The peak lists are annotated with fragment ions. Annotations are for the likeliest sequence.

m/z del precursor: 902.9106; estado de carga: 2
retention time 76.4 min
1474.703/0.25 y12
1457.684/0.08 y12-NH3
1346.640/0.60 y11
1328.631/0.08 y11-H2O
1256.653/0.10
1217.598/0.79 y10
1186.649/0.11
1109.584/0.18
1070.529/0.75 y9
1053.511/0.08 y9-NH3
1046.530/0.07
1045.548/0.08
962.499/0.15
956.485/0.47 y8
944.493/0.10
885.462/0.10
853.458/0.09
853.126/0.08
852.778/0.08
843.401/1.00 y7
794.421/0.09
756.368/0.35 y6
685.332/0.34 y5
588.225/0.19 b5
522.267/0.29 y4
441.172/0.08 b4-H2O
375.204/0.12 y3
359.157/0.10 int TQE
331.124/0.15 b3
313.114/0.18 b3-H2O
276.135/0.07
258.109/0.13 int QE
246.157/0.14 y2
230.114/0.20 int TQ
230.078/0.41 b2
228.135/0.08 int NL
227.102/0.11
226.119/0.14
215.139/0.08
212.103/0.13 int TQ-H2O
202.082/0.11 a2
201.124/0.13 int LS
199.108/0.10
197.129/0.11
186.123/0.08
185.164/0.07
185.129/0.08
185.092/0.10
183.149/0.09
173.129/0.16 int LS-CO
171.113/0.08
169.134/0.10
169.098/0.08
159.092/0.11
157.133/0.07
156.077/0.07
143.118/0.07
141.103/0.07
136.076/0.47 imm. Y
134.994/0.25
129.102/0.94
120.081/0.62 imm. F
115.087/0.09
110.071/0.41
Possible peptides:
1) NDTQEFNLSAYFERA (0.99)
Bond coverage: 12 of 14
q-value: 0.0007
Precursor neutral mass: 1803.807 Da

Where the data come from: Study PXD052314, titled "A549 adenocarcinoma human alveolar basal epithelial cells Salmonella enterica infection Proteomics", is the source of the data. Species in the dataset: Escherichia coli and Homo sapiens. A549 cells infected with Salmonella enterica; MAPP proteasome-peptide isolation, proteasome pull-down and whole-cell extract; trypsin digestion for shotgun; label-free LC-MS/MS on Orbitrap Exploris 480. Sample conditions: strain: A549; material: cells. Measurement was carried out with no protease digestion. The measurements used Orbitrap Exploris 480 as the mass spectrometer and HCD for fragmentation.